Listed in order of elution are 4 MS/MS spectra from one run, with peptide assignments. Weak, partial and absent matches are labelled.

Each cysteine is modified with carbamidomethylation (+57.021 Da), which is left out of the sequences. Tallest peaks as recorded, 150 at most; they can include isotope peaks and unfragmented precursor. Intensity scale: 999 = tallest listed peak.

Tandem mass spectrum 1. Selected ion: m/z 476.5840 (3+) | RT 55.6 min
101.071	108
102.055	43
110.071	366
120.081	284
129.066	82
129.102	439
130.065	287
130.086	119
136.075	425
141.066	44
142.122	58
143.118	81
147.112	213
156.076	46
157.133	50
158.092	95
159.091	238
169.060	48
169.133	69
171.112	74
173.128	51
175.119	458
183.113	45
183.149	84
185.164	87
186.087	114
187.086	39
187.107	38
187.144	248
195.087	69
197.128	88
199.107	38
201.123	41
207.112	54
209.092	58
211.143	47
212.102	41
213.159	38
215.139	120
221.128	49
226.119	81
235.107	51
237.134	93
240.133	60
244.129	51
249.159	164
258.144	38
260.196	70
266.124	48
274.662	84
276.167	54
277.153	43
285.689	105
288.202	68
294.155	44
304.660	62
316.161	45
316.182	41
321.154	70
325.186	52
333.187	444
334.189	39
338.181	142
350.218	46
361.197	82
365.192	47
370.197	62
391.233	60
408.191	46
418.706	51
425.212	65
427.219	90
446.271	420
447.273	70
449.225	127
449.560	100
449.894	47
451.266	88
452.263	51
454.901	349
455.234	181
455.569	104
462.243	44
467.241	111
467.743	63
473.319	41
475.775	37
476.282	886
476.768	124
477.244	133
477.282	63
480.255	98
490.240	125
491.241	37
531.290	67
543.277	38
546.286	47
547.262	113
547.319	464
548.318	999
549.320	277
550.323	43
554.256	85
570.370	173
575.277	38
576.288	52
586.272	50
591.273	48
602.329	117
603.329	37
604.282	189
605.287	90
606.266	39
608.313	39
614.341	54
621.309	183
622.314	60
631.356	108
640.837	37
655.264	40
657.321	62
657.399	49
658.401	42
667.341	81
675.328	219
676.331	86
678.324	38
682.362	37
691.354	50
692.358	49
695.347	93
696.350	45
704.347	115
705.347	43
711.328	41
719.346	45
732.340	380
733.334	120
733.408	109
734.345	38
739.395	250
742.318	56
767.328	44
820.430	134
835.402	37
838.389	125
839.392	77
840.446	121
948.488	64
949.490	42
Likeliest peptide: DKVHQSWTLGTR - 99%
Explained peaks: 101.07 -> Q immonium; 110.07 -> H immonium; 158.09 -> y1-NH3; 159.09 -> W immonium; 175.12 -> y1; 226.12 -> b2-H2O; 244.13 -> b2; 276.17 -> y2; 304.66 -> b5++; 316.16 -> y3-NH3; 325.19 -> b3-H2O; 333.19 -> y3; 334.19 -> y3 M+1; 365.19 -> int. VHQ; 446.27 -> y4; 447.27 -> y4 M+1; 452.26 -> a4; 462.24 -> b4-H2O; 480.26 -> b4; 543.28 -> y9++; 547.32 -> y5; 608.31 -> b5; 678.32 -> b6-NH3; 695.35 -> b6; 696.35 -> b6 M+1; 820.43 -> y7; 948.49 -> y8; 949.49 -> y8 M+1

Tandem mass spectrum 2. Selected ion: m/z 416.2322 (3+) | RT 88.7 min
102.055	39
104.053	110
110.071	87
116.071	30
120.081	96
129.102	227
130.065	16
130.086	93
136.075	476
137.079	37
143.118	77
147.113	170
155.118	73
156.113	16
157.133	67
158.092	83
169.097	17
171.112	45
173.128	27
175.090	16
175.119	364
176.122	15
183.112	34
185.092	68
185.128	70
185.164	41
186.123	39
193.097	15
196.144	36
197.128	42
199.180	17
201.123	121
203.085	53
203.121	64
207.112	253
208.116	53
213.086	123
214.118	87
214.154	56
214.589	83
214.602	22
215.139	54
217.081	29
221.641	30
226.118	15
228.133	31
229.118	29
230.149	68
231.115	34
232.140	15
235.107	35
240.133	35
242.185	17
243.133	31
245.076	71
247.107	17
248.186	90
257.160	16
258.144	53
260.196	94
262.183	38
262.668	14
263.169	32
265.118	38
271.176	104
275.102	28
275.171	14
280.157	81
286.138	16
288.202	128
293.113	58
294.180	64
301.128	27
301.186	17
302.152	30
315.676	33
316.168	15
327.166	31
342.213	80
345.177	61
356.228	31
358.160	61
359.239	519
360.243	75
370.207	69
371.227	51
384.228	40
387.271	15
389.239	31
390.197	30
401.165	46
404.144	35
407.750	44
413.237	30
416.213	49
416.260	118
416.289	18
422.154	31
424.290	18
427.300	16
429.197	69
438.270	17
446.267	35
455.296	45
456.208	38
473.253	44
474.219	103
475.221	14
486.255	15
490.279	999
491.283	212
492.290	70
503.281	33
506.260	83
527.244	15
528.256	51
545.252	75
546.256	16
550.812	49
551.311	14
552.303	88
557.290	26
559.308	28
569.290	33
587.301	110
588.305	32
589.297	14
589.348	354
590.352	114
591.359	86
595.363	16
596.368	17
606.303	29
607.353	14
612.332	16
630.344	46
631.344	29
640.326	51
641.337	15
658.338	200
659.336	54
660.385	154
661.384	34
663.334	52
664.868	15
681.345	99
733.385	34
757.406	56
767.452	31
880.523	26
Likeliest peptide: TKDEIAVMALR - 99%
Explained peaks: 102.06 -> E immonium; 104.05 -> M immonium; 143.12 -> int. AV-CO; 157.13 -> int. IA-CO; 158.09 -> y1-NH3; 171.11 -> int. AV; 175.09 -> int. MA-CO; 175.12 -> y1; 176.12 -> y1 M+1; 185.13 -> int. IA; 203.09 -> int. MA; 203.12 -> int. VM-CO; 215.14 -> int. EI-CO; 217.08 -> int. DE-CO; 230.15 -> b2; 231.12 -> int. VM; 243.13 -> int. EI; 245.08 -> int. DE; 271.18 -> y2-NH3; 288.20 -> y2; 302.15 -> int. AVM; 316.17 -> int. MAL; 327.17 -> b3-H2O; 342.21 -> y3-NH3; 345.18 -> b3; 358.16 -> int. DEI; 359.24 -> y3; 360.24 -> y3 M+1; 413.24 -> int. EIAV; 429.20 -> int. DEIA; 456.21 -> b4-H2O; 473.25 -> y4-NH3; 474.22 -> b4; 475.22 -> b4 M+1; 486.26 -> int. KDEI; 490.28 -> y4; 491.28 -> y4 M+1; 492.29 -> y4 M+2; 559.31 -> a5; 569.29 -> b5-H2O; 587.30 -> b5; 588.31 -> b5 M+1; 589.35 -> y5; 590.35 -> y5 M+1; 591.36 -> y5 M+2; 630.34 -> a6; 631.34 -> a6 M+1; 640.33 -> b6-H2O; 658.34 -> b6; 659.34 -> b6 M+1; 660.39 -> y6; 661.38 -> y6 M+1; 757.41 -> b7

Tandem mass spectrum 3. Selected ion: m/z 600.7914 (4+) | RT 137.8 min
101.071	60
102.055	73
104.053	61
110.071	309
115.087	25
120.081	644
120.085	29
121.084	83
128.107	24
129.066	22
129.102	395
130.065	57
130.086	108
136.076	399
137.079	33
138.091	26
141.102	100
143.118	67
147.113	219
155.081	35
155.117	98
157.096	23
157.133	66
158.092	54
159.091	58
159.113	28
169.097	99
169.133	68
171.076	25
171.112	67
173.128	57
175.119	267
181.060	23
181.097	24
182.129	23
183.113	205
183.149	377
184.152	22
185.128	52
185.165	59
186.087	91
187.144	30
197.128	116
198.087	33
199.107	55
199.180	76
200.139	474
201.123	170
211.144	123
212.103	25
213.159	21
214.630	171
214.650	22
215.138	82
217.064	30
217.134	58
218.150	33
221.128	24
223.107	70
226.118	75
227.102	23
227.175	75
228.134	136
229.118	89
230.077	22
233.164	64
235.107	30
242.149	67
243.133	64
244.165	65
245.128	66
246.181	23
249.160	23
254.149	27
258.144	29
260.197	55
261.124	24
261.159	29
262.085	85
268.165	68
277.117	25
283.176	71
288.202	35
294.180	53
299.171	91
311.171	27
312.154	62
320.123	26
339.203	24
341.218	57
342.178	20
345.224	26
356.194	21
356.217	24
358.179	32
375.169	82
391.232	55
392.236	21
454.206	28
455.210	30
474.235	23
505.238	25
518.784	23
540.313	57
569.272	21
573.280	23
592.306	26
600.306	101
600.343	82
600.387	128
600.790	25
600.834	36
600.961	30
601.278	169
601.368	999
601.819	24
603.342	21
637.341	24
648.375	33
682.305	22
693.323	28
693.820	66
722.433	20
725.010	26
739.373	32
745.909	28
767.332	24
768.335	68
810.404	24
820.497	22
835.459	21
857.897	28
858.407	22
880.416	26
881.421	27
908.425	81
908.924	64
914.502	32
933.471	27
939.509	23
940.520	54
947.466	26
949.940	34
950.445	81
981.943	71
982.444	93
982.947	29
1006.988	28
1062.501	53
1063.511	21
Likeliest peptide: NLPIM[+15.9949]TSIEHWDHAFNSPFK - 50%; alternatively NLPIM[+15.9949]TSLEHWDHAFNSPFK - 50%
Mass alone cannot separate the I and L versions.
Explained peaks, assuming the first: 102.06 -> E immonium; 104.05 -> M immonium; 110.07 -> H immonium; 120.08 -> F immonium; 121.08 -> F immonium M+1; 129.10 -> y1-H2O; 130.09 -> y1-NH3; 147.11 -> y1; 159.09 -> W immonium; 200.14 -> a2; 228.13 -> b2; 294.18 -> y2; 358.18 -> int. PIM[+15.9949]; 391.23 -> y3; 392.24 -> y3 M+1; 474.24 -> y8++; 592.31 -> y5; 600.79 -> precursor++++; 693.32 -> y11++; 725.01 -> y18+++; 739.37 -> y6; 810.40 -> y7; 857.90 -> y14++; 908.43 -> y15++; 908.92 -> y15++ M+1; 947.47 -> y8; 949.94 -> y16-CH4SO++; 981.94 -> y16++; 982.44 -> y16++ M+1; 982.95 -> y16++ M+2; 1062.50 -> y9; 1063.51 -> y9 M+1

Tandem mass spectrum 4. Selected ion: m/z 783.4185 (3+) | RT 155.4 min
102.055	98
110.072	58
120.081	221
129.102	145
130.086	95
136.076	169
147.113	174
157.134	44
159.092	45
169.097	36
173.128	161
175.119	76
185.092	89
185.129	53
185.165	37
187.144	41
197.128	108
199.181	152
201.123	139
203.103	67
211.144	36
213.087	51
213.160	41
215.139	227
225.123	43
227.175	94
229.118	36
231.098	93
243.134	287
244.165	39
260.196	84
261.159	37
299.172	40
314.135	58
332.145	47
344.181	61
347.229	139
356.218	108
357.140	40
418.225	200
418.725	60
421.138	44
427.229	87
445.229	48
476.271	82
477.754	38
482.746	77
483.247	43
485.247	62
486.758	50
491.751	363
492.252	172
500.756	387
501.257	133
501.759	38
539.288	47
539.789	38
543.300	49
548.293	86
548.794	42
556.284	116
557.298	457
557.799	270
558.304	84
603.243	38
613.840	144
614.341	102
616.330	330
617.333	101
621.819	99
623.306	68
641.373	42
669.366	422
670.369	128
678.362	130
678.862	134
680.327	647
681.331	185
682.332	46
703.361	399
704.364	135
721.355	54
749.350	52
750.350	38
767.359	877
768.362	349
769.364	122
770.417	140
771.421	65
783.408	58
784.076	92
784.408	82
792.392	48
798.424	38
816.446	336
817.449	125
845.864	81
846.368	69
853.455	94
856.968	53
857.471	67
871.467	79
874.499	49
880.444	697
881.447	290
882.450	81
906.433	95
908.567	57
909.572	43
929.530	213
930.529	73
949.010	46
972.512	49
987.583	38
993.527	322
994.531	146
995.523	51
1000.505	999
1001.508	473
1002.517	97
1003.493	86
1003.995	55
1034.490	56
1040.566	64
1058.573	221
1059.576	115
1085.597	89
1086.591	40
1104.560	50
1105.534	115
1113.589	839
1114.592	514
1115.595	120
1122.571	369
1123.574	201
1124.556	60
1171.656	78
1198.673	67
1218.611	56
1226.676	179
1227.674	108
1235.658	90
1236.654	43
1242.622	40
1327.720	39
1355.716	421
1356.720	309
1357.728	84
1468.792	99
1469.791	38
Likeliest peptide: ARQEAITTELIEIISGM[+15.9949]ESLK - 99%
Explained peaks: 102.06 -> E immonium; 129.10 -> y1-H2O; 130.09 -> y1-NH3; 147.11 -> y1; 157.13 -> int. AI-CO; 173.13 -> int. IS-CO; 185.09 -> int. TT-H2O; 185.13 -> int. AI; 187.14 -> int. IT-CO; 197.13 -> int. IT-H2O; 199.18 -> int. LI-CO; 201.12 -> int. IS; 203.10 -> int. TT; 213.09 -> int. TE-H2O; 215.14 -> int. IT; 225.12 -> int. EL-H2O; 227.18 -> int. LI; 231.10 -> int. TE; 243.13 -> int. EL; 260.20 -> y2; 314.14 -> int. TTE-H2O; 332.15 -> int. TTE; 344.18 -> int. TEL; 347.23 -> y3; 356.22 -> int. ELI; 421.14 -> int. SGM[+15.9949]E; 427.23 -> b8-H2O++; 445.23 -> int. ITTE; 476.27 -> y4; 485.25 -> b4; 491.75 -> b9-H2O++; 492.25 -> b9-H2O++ M+1; 500.76 -> b9++; 501.26 -> b9++ M+1; 501.76 -> b9++ M+2; 548.29 -> b10-H2O++; 548.79 -> b10-H2O++ M+1; 556.28 -> b5; 557.30 -> b10++; 557.80 -> b10++ M+1; 558.30 -> b10++ M+2; 613.84 -> b11++; 614.34 -> b11++ M+1; 616.33 -> y6-CH4SO; 617.33 -> y6-CH4SO M+1; 623.31 -> y5; 641.37 -> a6; 669.37 -> b6; 670.37 -> b6 M+1; 678.36 -> b12++; 678.86 -> b12++ M+1; 680.33 -> y6; 681.33 -> y6 M+1; 682.33 -> y6 M+2; 703.36 -> y7-CH4SO; 704.36 -> y7-CH4SO M+1; 749.35 -> y7-H2O; 750.35 -> y7-H2O M+1; 767.36 -> y7; 768.36 -> y7 M+1; 769.36 -> y7 M+2; 770.42 -> b7; 771.42 -> b7 M+1; 816.45 -> y8-CH4SO; 817.45 -> y8-CH4SO M+1; 853.46 -> b8-H2O; 871.47 -> b8; 880.44 -> y8; 881.45 -> y8 M+1; 882.45 -> y8 M+2; 929.53 -> y9-CH4SO; 930.53 -> y9-CH4SO M+1; 972.51 -> a9; 993.53 -> y9; 994.53 -> y9 M+1; 1000.51 -> b9; 1001.51 -> b9 M+1; 1002.52 -> b9 M+2; 1058.57 -> y10-CH4SO; 1059.58 -> y10-CH4SO M+1; 1085.60 -> a10; 1086.59 -> a10 M+1; 1104.56 -> y10-H2O; 1105.53 -> y10-NH3; 1113.59 -> b10; 1114.59 -> b10 M+1; 1115.60 -> b10 M+2; 1122.57 -> y10; 1123.57 -> y10 M+1; 1171.66 -> y11-CH4SO; 1198.67 -> a11; 1226.68 -> b11; 1227.67 -> b11 M+1; 1235.66 -> y11; 1236.65 -> y11 M+1; 1327.72 -> a12; 1355.72 -> b12; 1356.72 -> b12 M+1; 1357.73 -> b12 M+2; 1468.79 -> b13; 1469.79 -> b13 M+1

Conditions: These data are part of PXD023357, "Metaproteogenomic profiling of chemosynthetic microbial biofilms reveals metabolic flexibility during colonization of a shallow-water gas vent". Sample details: organism: microbial mat metagenome (Epsilon- and Gammaproteobacteria); material: filamentous microbial biofilm; setting: shallow-water marine gas vent, about 3 m depth; extract: total protein, Laemmli buffer and urea, in-gel trypsin digest; method: label-free nanoLC-MS/MS, C18, Q Exactive HF, data-dependent acquisition. The digest was prepared with trypsin.